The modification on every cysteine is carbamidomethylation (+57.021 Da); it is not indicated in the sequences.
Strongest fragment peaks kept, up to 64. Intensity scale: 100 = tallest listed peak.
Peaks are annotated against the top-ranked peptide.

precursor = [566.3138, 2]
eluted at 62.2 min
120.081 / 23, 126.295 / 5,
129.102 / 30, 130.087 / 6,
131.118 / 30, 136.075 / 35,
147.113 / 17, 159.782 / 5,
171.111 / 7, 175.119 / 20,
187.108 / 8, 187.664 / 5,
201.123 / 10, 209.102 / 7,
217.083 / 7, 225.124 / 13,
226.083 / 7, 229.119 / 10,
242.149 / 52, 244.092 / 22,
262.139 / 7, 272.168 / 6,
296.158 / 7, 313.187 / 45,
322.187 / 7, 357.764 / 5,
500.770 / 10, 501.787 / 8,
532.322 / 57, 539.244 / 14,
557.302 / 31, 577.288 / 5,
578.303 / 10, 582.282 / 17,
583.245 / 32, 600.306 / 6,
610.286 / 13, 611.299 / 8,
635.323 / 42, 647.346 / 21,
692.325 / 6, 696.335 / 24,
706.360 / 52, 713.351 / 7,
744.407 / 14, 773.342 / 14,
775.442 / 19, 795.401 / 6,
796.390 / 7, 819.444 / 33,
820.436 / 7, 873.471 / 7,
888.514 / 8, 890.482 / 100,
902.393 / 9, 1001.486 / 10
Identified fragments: [(175.119, "y1"), (578.303, "y4"), (635.323, "y5"), (706.360, "y6"), (819.444, "y7"), (890.482, "y8"), (242.149, "b2"), (313.187, "b3"), (225.124, "b2-NH3"), (296.158, "b3-NH3"), (120.081, "Imm-F")]
Proposed peptide: LQALAGFQQR 99%
Modified residues: none
Molecular formula: C50H82N16O14
Calculated monoisotopic mass: 1130.6196 Da
Error: -5.8 ppm
Share of listed intensity explained: 40%
Cleavages seen: 6 of 9
Observed mass: 1130.613 Da
Residues whose order the peaks leave open: L1-Q2, F7-Q9

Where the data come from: Sample species: Cricetulus griseus. Recorded for this sample: strain: CHO-K1 (monoclonal antibody producing); material: cells; medium: SFM-II; treatment: 37 °C (no shift). For digestion, trypsin was used. Data were collected with HCD fragmentation on Orbitrap Eclipse.